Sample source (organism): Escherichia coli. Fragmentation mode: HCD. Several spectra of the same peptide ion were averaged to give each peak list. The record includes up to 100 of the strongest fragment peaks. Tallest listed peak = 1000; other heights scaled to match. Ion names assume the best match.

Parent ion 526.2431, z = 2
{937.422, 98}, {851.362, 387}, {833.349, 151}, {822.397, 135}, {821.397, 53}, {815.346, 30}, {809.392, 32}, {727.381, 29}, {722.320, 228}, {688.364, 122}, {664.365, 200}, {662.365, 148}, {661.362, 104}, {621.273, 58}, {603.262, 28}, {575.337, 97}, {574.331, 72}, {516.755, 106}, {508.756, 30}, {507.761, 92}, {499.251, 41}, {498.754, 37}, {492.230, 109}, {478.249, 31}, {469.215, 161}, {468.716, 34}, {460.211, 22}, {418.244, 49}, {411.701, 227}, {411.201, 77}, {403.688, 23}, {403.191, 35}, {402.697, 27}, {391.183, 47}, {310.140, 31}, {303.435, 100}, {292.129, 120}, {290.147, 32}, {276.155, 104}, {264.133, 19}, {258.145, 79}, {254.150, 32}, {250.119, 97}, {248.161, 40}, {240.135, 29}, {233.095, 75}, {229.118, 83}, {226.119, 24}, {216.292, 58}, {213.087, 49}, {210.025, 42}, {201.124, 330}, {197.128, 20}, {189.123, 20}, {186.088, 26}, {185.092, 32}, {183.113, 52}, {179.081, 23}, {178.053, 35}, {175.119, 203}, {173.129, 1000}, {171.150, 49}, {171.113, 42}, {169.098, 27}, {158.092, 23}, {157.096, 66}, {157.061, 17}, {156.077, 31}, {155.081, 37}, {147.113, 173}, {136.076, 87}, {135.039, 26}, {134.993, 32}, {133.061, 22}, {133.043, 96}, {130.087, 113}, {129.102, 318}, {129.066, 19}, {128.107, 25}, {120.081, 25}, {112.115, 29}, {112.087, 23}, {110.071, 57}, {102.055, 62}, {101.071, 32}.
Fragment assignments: 173.129: a2, 851.362: y7, 201.124: b2, 129.102: y1-H2O, 722.320: y6, 147.113: y1, 833.349: y7-H2O, 130.087: y1-NH3, 492.230: y4, 276.155: y2, 258.145: y2-H2O, 102.055: imm. E, 621.273: y5, 183.113: b2-H2O, 391.183: y3, 603.262: y5-H2O
Putative peptide: SLETETDEK (secure, 99%)
Formula: C42H70N10O21
Calculated monoisotopic mass: 1050.4717 Da
Order not shown by the fragments: S1-L2